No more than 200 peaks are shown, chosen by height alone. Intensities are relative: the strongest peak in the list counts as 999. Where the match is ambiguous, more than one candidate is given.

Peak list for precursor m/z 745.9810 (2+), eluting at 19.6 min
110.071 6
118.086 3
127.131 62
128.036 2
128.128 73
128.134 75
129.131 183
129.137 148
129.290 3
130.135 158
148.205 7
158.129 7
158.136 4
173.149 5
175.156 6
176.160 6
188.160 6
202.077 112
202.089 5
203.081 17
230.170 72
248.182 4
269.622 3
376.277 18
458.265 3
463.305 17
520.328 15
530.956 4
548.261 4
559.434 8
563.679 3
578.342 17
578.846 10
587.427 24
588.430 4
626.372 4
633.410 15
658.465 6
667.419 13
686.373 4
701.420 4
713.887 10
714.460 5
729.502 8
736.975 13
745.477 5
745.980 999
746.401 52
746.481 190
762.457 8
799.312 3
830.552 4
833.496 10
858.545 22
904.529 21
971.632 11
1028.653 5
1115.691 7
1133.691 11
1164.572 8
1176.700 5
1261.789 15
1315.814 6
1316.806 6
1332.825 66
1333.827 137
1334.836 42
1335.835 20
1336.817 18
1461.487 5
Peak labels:
ion	m/z
tag reporter	127.131
tag reporter	128.128
tag reporter	128.134
tag reporter	129.131
tag reporter	129.137
tag reporter	130.135
whole tag	230.170
y(1)	376.277
y(2)	463.305
y(3)	520.328
a(1)	559.434
b(1)	587.427
b(1) isotope	588.430
y(4)	633.410
b(2)	658.465
b(3)	729.502
prec-H2O^2	736.975
prec^2	745.980
prec^2 isotope	746.481
y(5)	762.457
a(4)	830.552
y(6)	833.496
b(4)	858.545
y(7)	904.529
b(5)	971.632
b(6)	1028.653
b(7)	1115.691
Candidate peptides:
#1 [TMT6plex]-K[TMT6plex]AAELGSK[TMT6plex], probability 99%
Modifications: a TMT 6/10/11-plex tag on the N-terminus, a TMT 6/10/11-plex tag on K1 and a TMT 6/10/11-plex tag on K8 | Share of listed intensity explained: 76% | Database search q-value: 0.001 | Observed mass: 1489.947 Da | Order taken from the database: none

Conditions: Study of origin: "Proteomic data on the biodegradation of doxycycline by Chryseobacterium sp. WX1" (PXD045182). Species of origin: Chryseobacterium sp. P567. Conditions of this sample: strain: WX1; material: cells; time: 24 h; medium: doxycycline degradation medium. Protease used: trypsin. Which instrument and fragmentation? Orbitrap Exploris 480 and HCD.